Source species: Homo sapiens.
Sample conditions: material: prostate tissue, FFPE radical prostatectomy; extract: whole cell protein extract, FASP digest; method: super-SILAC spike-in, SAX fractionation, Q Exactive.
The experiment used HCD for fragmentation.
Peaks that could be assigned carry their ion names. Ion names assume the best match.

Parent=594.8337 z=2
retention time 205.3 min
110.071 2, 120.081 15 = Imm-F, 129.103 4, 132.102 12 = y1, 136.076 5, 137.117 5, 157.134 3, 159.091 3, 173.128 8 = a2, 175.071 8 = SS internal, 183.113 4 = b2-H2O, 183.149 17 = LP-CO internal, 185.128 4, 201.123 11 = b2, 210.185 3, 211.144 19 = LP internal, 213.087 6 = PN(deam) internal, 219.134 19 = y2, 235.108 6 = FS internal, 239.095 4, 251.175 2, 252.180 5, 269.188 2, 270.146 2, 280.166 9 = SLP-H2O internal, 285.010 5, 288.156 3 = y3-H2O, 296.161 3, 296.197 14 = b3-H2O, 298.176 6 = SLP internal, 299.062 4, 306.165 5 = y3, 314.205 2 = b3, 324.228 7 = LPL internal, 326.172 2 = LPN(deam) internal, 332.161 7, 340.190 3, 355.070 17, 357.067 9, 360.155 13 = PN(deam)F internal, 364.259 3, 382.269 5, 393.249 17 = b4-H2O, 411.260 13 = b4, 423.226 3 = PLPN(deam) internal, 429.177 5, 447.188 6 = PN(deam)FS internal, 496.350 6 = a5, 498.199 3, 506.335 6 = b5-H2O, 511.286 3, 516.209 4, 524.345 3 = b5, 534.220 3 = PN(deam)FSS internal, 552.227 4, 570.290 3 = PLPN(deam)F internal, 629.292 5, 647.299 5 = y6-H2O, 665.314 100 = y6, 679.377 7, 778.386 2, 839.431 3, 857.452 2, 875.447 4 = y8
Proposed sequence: ISLPLPN(deam)FSSL
ID confidence: almost certain, 99%
Calculated monoisotopic mass: 1187.6438 Da
Error: +7.6 ppm
Explained intensity: 72%
Source protein: Vimentin (VIM, P08670)
Protein's organism: Homo sapiens